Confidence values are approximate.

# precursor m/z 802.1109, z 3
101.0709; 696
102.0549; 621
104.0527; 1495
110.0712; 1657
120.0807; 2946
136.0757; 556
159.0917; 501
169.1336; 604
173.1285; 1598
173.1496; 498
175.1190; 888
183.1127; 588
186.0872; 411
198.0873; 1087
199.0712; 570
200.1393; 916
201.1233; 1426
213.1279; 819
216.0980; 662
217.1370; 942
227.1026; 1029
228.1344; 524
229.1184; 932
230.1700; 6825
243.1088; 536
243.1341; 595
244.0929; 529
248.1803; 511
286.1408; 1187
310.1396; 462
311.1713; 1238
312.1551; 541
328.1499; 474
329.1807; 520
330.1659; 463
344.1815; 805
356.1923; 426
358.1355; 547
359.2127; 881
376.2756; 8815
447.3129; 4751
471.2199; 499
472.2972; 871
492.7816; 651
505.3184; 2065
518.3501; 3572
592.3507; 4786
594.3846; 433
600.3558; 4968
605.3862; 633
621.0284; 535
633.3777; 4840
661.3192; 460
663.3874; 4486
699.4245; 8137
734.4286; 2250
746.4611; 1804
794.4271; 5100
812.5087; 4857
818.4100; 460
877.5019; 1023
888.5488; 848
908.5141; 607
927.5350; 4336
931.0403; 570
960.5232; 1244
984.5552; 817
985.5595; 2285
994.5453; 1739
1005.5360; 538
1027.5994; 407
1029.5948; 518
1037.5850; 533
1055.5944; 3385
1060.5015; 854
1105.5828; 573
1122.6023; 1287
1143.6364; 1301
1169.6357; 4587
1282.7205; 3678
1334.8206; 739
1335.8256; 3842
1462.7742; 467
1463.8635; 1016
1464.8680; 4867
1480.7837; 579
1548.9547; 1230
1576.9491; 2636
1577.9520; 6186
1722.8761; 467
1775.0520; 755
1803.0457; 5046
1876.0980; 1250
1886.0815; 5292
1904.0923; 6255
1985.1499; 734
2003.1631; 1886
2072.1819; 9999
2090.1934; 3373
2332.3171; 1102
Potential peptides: {"(+229.16)-ELQVLDGANIQSIMASEK(+229.16)": "99%"}
Chemical formula: C98[13C]8H180N24[15N]2O34S; Mass error: +1.0 ppm; From protein: Exocyst complex component 1 (EXOC1, Q9NV70); Residues: 195-212; Neutral mass: 2403.311 Da
Fragment ions: 376.28 = y1+, 505.32 = y2+, 592.35 = y3+, 663.39 = y4+, 794.43 = y5+, 994.55 = y7+, 1122.60 = y8+, 359.21 = b1+, 472.30 = b2+, 600.36 = b3+, 699.42 = b4+, 812.51 = b5+, 927.54 = b6+, 984.56 = b7+, 1055.59 = b8+, 1169.64 = b9+, 1282.72 = b10+, 1105.58 = y8-NH3+, 1037.59 = b8-H2O+, 1480.78 = b12-NH3+, 1027.60 = a8+, 243.11 = GAN internal, 244.09 = DGA internal, 286.14 = LDG internal, 311.17 = IQS-H2O internal, 329.18 = IQS internal, 356.19 = NIQ internal, 358.14 = DGAN internal, 101.07 = imm. Q, 102.05 = imm. E, 104.05 = imm. M, 230.17 = intact tag

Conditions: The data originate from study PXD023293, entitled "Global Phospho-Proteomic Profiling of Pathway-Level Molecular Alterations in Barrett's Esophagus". The analysed material came from Homo sapiens. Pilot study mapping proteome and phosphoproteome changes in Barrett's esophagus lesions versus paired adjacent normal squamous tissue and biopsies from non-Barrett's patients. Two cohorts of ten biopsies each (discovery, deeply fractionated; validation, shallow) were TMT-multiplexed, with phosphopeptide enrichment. Recorded for this sample: material: esophageal biopsy; multiplexed: Barrett's esophagus, paired adjacent normal and non-Barrett's control biopsies. The enzyme used for digestion was trypsin. Run on Q Exactive HF-X. Where isotope peaks gave a fragment's charge, it was converted to its singly charged m/z.